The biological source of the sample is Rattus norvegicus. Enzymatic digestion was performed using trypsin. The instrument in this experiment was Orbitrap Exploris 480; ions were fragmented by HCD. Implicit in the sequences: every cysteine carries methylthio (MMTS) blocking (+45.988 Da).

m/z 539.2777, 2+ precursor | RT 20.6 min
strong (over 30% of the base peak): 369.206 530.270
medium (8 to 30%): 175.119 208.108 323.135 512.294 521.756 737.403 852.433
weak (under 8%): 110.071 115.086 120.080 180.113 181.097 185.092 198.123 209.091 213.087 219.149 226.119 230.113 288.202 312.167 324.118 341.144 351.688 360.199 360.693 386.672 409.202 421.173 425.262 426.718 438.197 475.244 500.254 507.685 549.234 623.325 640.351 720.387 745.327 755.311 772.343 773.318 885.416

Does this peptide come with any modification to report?
The answer is no.

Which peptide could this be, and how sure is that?
QPDPQSHLR (confidence 99%)

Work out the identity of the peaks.
110.071 (H immonium) | 175.119 (y(1)) | 185.092 (int. PD-CO) | 198.123 (a(2)) | 208.108 (b(2)-H2O) | 209.091 (b(2)-NH3) | 213.087 (int. PD) | 226.119 (b(2)) | 288.202 (y(2)) | 312.167 (y(5)-NH3++) | 323.135 (b(3)-H2O) | 324.118 (b(3)-NH3) | 341.144 (b(3)) | 360.199 (y(6)-H2O++) | 360.693 (y(6)-NH3++) | 369.206 (y(6)++) | 386.672 (b(7)-H2O++) | 421.173 (b(4)-NH3) | 425.262 (y(3)) | 426.718 (y(7)++) | 438.197 (b(4)) | 475.244 (y(8)++) | 512.294 (y(4)) | 530.270 (precursor-H2O++) | 549.234 (b(5)-NH3) | 623.325 (y(5)-NH3) | 640.351 (y(5)) | 737.403 (y(6)) | 772.343 (b(7)-H2O) | 773.318 (b(7)-NH3) | 852.433 (y(7)) | 885.416 (b(8)-H2O)

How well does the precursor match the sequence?
We calculate m/z 539.2754, so the error is +4.2 ppm.

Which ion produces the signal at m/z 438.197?
Peak m/z 438.197 -> b(4): the first 4 residues (QPDP), charge 1+.

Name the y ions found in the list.
y1, y2, y3, y4, y5, y6, y7 and y8.

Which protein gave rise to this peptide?
Calpastatin (Cast, P27321), residues 339 to 347.